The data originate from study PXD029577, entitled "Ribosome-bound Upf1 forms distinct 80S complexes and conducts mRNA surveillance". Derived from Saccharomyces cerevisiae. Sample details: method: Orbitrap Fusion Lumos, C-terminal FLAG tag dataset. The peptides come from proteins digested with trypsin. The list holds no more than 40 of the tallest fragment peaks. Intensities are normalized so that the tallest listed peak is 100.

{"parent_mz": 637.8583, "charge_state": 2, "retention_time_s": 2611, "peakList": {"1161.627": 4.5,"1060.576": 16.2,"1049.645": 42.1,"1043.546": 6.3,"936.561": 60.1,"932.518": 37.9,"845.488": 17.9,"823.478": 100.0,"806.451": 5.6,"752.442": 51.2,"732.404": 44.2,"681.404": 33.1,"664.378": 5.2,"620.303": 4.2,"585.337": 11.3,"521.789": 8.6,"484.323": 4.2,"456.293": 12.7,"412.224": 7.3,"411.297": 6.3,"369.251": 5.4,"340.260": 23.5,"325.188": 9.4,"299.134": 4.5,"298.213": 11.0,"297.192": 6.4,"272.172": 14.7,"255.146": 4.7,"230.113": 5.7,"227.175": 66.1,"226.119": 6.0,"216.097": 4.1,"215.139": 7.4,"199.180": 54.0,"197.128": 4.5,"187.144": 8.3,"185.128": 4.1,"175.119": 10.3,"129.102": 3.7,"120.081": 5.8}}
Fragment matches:
- y_6, 732.40
- y_8, 932.52
- y_7, 845.49
- y_9, 1060.58
- y_2, 272.17
- y_4, 456.29
- y_5, 585.34
- y_1, 175.12
- b_3-H2O, 325.19
- y_9-H2O++, 521.79
- a_2, 187.14
- b_2, 215.14
- y_9-NH3, 1043.55
- imm(F), 120.08
- y_2-NH3, 255.15
- b_2-H2O, 197.13
- y_10, 1161.63
Peptide call: ITQSIFEAIPR [0.99]
Mods: none
Molecular formula: C58H95N15O17
Monoisotopic mass: 1273.7030 Da
Mass error: -0.8 ppm
Matched intensity: 30%
Bond coverage: 9 of 10
Measured neutral mass: 1273.702 Da
Residues the ladder does not order: A8-I9